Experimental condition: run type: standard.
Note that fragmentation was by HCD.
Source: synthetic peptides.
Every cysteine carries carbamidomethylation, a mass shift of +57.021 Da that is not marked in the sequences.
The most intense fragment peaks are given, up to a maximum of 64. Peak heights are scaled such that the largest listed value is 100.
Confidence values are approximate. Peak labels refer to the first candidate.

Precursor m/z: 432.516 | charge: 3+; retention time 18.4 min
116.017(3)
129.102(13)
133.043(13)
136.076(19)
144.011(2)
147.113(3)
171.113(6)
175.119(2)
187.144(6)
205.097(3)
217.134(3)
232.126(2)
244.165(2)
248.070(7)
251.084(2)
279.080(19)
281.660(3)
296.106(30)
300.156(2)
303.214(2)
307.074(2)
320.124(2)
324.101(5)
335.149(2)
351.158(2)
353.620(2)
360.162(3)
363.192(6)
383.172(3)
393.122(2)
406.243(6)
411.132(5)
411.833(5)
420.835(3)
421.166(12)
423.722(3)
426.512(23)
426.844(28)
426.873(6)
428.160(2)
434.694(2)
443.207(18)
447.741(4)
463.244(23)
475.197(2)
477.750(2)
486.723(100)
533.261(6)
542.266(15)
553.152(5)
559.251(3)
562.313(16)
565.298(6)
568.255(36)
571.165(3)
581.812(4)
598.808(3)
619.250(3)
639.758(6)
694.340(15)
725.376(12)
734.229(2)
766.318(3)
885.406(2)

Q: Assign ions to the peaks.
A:
y1 147.113
y2 303.214
y3 463.244
y3 2+ 232.126
y4 562.313
y4 2+ 281.660
y5 725.376
y5 2+ 363.192
y6 885.406
y6 2+ 443.207
y7 2+ 486.723
y8 2+ 568.255
b2 324.101
b3 411.132
b4 571.165
b5 734.229
y1-H2O 129.102
y6-NH3 2+ 434.694
y8-H2O 2+ 559.251
b3-H2O 393.122
b4-H2O 553.152
a1 133.043
a2 296.106
p-H2O 3+ 426.512
p-NH3 3+ 426.844
internal SC 248.070
immonium Y 136.076

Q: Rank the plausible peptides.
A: CYSCYVCRK [99%]

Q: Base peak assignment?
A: Assignment for m/z 486.723: y7 2+, i.e. the last 7 residues (SCYVCRK), charge 2+.

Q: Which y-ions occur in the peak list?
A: y1, y2, y3, y4, y5, y6, y7 and y8.